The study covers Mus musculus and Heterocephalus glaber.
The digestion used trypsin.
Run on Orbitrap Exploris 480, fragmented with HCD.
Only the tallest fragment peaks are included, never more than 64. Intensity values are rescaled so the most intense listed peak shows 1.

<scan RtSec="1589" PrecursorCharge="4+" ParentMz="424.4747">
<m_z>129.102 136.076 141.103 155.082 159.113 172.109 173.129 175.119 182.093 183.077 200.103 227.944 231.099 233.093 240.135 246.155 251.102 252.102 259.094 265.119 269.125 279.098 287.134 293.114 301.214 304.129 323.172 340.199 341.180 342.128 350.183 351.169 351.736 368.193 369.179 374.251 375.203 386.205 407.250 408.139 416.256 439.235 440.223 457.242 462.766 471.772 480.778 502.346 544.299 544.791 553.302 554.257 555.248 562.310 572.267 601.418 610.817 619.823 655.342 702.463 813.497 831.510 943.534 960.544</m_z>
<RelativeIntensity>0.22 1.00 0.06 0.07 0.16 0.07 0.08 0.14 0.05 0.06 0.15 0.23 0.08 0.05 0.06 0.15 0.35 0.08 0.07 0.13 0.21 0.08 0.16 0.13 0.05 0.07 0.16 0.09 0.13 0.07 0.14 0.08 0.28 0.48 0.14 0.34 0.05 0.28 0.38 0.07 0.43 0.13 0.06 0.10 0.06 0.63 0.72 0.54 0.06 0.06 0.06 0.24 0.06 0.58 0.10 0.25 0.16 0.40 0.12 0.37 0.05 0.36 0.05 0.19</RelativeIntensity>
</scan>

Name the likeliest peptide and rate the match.
QASVADYEETVKKAR - secure, 99%

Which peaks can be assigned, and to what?
y1 = 175.119; y2 = 246.155; y3 = 374.251; y4 = 502.346; y5 = 601.418; y5++ = 301.214; y6 = 702.463; y6++ = 351.736; y7 = 831.510; y7++ = 416.256; y8 = 960.544; y8++ = 480.778; y9++ = 562.310; y9+++ = 375.203; y10++ = 619.823; y11++ = 655.342; b2 = 200.103; b3 = 287.134; b4 = 386.205; b5 = 457.242; b6 = 572.267; y7-H2O = 813.497; y7-H2O++ = 407.250; y8-NH3 = 943.534; y8-H2O++ = 471.772; y9-H2O++ = 553.302; y10-H2O++ = 610.817; b2-H2O = 182.093; b2-NH3 = 183.077; b3-H2O = 269.125; b4-H2O = 368.193; b4-NH3 = 369.179; b5-H2O = 439.235; b6-H2O = 554.257; b6-NH3 = 555.248; a2 = 172.109; internal-ET = 231.099; internal-DY-CO = 251.102; internal-EE = 259.094; internal-YE-CO = 265.119; internal-DY = 279.098; internal-YE = 293.114; internal-DYE = 408.139; imm(Y) = 136.076

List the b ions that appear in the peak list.
b2, b3, b4, b5 and b6.

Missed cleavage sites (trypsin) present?
Yes, 2; the enzyme did not cut after K12 and K13.